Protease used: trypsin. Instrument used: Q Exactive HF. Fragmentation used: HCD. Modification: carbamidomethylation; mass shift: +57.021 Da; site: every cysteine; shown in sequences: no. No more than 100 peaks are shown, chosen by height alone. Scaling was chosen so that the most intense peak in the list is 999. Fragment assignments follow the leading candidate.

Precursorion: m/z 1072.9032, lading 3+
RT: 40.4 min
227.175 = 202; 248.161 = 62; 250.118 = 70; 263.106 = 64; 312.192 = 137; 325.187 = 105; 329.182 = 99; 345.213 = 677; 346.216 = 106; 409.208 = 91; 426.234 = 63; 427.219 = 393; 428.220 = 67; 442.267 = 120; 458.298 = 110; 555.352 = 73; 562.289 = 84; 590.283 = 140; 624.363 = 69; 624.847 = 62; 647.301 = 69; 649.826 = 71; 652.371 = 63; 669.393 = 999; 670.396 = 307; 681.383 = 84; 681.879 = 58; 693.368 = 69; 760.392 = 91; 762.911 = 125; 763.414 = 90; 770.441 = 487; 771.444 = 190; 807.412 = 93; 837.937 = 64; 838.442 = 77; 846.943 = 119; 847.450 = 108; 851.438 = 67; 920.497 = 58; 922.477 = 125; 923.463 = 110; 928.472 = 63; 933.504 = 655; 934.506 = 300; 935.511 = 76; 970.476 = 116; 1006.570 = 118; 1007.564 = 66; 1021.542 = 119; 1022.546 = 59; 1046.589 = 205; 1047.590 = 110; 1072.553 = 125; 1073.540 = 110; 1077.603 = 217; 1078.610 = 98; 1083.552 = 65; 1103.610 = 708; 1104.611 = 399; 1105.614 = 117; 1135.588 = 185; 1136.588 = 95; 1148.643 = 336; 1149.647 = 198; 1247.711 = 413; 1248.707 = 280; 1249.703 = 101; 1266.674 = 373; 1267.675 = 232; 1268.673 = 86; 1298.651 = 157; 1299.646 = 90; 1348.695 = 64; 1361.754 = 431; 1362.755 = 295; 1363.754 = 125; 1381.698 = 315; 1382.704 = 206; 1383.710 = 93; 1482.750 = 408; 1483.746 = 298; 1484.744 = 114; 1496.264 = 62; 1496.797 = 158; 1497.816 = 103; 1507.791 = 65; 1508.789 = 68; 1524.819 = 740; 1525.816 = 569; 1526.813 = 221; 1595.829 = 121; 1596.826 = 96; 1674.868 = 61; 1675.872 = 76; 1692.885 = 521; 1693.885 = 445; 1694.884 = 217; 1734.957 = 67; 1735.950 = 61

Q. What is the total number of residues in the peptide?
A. 29 residues in total.

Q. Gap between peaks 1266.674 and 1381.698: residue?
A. Subtraction gives 115.024, which matches the residue mass of aspartate (D) (115.027).

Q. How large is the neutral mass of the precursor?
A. From (m/z − 1.00728) × 3 we get 3215.688 Da.

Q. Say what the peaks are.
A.
| m/z | ion |
|---|---|
| 248.16 | y2 |
| 345.21 | y3 |
| 458.30 | y4 |
| 669.39 | y6 |
| 770.44 | y7 |
| 933.50 | y8 |
| 1046.59 | y9 |
| 1103.61 | y10 |
| 1266.67 | y11 |
| 1381.70 | y12 |
| 1482.75 | y13 |
| 1595.83 | y14 |
| 1692.89 | y15 |
| 846.94 | y15²⁺ |
| 928.47 | y16²⁺ |
| 227.18 | b2 |
| 442.27 | b4 |
| 555.35 | b5 |
| 1006.57 | b9 |
| 1077.60 | b10 |
| 1148.64 | b11 |
| 1247.71 | b12 |
| 624.36 | b12²⁺ |
| 1361.75 | b13 |
| 681.38 | b13²⁺ |
| 1524.82 | b14 |
| 762.91 | b14²⁺ |
| 1734.96 | b16 |
| 652.37 | y6-NH3 |
| 1674.87 | y15-H2O |
| 1675.87 | y15-NH3 |
| 837.94 | y15-H2O²⁺ |
| 838.44 | y15-NH3²⁺ |
| 1507.79 | b14-NH3 |
| 312.19 | int(PLT) |
| 325.19 | int(PNL) |
| 329.18 | int(ISQ) |
| 426.23 | int(TPNL) |
| 427.22 | int(PLTD) |
| 590.28 | int(PLTDY) |
| 647.30 | int(PLTDYG) |
| 346.22 | y3 M+1 |
| 428.22 | int(PLTD) M+1 |
| 670.40 | y6 M+1 |
| 681.88 | b13²⁺ M+1 |
| 763.41 | b14²⁺ M+1 |
| 771.44 | y7 M+1 |
| 847.45 | y15²⁺ M+1 |
| 934.51 | y8 M+1 |
| 935.51 | y8 M+2 |
| 1047.59 | y9 M+1 |
| 1078.61 | b10 M+1 |
| 1104.61 | y10 M+1 |
| 1105.61 | y10 M+2 |
| 1149.65 | b11 M+1 |
| 1248.71 | b12 M+1 |
| 1249.70 | b12 M+2 |
| 1267.68 | y11 M+1 |
| 1268.67 | y11 M+2 |
| 1362.76 | b13 M+1 |
| 1363.75 | b13 M+2 |
| 1382.70 | y12 M+1 |
| 1383.71 | y12 M+2 |
| 1483.75 | y13 M+1 |
| 1484.74 | y13 M+2 |
| 1508.79 | b14-NH3 M+1 |
| 1525.82 | b14 M+1 |
| 1526.81 | b14 M+2 |
| 1596.83 | y14 M+1 |
| 1693.89 | y15 M+1 |
| 1694.88 | y15 M+2 |
| 1735.95 | b16 M+1 |

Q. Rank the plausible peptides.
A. IISQLSVQHAAVNYPLTDYGLYTPNLPTK
Assignment confidence: firm, 99%

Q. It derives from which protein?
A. Lipoxygenase domain-containing protein (PMEA_00015752, A0AAU9X2K2, Pocillopora meandrina), residues 470 to 498; the same sequence is also encoded elsewhere (other genes: 2).

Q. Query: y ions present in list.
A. y2, y3, y4, y6, y7, y8, y9, y10, y11, y12, y13, y14, y15 and y16.